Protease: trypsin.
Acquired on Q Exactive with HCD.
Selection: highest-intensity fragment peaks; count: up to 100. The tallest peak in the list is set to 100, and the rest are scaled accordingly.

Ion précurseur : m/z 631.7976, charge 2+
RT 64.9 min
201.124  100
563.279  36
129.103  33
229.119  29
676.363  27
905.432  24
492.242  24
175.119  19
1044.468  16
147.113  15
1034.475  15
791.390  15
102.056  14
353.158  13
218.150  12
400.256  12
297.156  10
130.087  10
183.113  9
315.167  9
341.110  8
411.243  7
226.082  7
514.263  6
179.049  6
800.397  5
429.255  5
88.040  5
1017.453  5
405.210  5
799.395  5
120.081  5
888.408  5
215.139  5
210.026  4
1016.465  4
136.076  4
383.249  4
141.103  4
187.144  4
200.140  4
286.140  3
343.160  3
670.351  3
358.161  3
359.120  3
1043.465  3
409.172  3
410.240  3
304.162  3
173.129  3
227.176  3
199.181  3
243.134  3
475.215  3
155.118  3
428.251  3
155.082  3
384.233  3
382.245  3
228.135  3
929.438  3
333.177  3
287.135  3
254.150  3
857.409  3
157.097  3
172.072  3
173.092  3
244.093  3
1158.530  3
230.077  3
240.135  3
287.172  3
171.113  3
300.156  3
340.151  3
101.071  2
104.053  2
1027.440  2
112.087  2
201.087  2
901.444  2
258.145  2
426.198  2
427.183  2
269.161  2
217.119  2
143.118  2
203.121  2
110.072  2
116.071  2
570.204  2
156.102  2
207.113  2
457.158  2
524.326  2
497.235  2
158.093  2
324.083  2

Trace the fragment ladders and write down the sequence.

The precursor at m/z 631.7976, charge 2+, has a neutral mass of 1261.581 Da.

From a start of water plus a proton (19.018), the y ions read from the C-terminal end:
y1 175.119: +156.101 = R
y2 304.162: +129.043 = E
y3 405.210: +101.048 = T
y4 492.242: +87.032 = S
y5 563.279: +71.037 = A
y6 676.363: +113.084 = L/I
y7 791.390: +115.027 = D
y8 905.432: +114.042 = N
y9 1034.475: +129.043 = E
Mass difference, last y ion to MH+: 228.11 = a gap, perhaps D + L/I, or E + V, or M + P

From the N-terminus, the b series, with one proton (1.007) as its origin:
b2 229.119: +228.112 = a gap, perhaps D + L/I, or E + V, or M + P
b3 358.161: +129.042 = E

Reading, N- to C-terminus: [gap 228.112]ENDLASTER (unresolved stretches are given as masses). L is written for L/I.

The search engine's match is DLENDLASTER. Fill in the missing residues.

- DL: calculated 228.111, observed 228.112
Total: 1261.579 Da calculated, 1261.581 Da from the precursor.

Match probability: 99%
Ions assigned: 175.119 (y1) | 304.162 (y2) | 405.210 (y3) | 492.242 (y4) | 563.279 (y5) | 676.363 (y6) | 791.390 (y7) | 905.432 (y8) | 1034.475 (y9) | 229.119 (b2) | 358.161 (b3) | 158.093 (y1-NH3) | 287.135 (y2-NH3) | 475.215 (y4-NH3) | 888.408 (y8-NH3) | 1016.465 (y9-H2O) | 1017.453 (y9-NH3) | 340.151 (b3-H2O) | 570.204 (b5-NH3) | 88.040 (a1) | 201.124 (a2) | 215.139 (internal LE-CO) | 226.082 (internal EN-H2O) | 230.077 (internal ND) | 243.134 (internal LE) | 244.093 (internal EN) | 300.156 (internal DLA) | 341.110 (internal END-H2O) | 343.160 (internal NDL) | 359.120 (internal END) | 102.056 (imm(E)) | 112.087 (imm(R-NH3))